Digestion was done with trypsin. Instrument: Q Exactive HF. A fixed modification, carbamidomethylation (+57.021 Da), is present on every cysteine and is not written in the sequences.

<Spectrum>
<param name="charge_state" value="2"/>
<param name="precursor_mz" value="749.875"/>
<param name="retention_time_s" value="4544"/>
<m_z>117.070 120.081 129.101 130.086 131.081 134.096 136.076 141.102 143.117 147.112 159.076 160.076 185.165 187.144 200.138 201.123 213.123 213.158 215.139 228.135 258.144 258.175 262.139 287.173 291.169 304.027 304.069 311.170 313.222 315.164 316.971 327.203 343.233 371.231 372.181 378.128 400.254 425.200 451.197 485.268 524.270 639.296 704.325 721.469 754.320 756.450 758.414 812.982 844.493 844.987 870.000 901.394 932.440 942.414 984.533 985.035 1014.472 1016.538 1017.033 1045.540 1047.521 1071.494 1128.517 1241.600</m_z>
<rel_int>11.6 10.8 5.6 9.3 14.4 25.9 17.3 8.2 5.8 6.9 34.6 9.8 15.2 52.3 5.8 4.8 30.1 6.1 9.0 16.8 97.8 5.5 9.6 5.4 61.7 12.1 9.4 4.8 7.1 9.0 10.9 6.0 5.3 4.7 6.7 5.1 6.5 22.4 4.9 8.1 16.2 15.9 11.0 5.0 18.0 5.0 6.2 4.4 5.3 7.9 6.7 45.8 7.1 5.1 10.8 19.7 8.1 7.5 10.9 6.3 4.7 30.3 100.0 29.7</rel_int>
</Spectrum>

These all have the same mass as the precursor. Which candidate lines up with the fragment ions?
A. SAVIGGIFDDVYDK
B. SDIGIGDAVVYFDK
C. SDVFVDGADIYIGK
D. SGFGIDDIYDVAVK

The answer is A, SAVIGGIFDDVYDK. Matching b and y ions: 16 for A, 2 for B, 1 for C and 1 for D.

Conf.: 0.99
Peak labels: immonium F at 120.081; y1-H2O at 129.101; y1-NH3 at 130.086; a2 at 131.081; immonium Y at 136.076; y1 at 147.112; b2 at 159.076; int VI-CO at 185.165; int VI at 213.158; int IGG at 228.135; b3 at 258.144; y2 at 262.139; int VIGG at 327.203; a4 at 343.233; b4 at 371.231; int FDD at 378.128; y3 at 425.200; y7^2 at 451.197; b6 at 485.268; y4 at 524.270; y5 at 639.296; y6 at 754.320; y7 at 901.394; y8 at 1014.472; y9 at 1071.494; y10 at 1128.517; y11 at 1241.600